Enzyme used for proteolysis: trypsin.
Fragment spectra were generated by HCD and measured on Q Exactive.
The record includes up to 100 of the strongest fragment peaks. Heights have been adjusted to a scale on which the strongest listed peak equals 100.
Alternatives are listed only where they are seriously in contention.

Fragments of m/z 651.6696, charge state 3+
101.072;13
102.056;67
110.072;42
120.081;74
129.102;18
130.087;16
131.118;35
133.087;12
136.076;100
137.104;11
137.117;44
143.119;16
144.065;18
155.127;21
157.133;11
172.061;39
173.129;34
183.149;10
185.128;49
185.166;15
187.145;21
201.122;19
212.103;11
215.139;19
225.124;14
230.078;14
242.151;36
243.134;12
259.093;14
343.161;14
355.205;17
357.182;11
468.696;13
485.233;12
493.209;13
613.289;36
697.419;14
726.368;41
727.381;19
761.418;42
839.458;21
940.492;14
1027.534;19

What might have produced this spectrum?
LQNELDNVSTLLEEAEK[Label:13C(6)15N(2)]
Certainty: 0.99

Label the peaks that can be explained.
  155.127 y1+
  355.205 y3+
  613.289 y5+
  726.368 y6+
  839.458 y7+
  940.492 y8+
  1027.534 y9+
  242.151 b2+
  485.233 b4+
  137.117 y1-H2O+
  225.124 b2-NH3+
  343.161 int(LDN)
  101.072 immonium Q
  102.056 immonium E

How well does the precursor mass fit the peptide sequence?
From the calculated m/z, 651.6683, an error of +2.0 ppm follows.

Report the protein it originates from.
Myosin-10 (MYH10, P35580, Homo sapiens), residues 1285 to 1301.

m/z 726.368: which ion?
m/z 726.368 is identified as y6+, representing the last 6 residues (LEEAEK), charge 1+.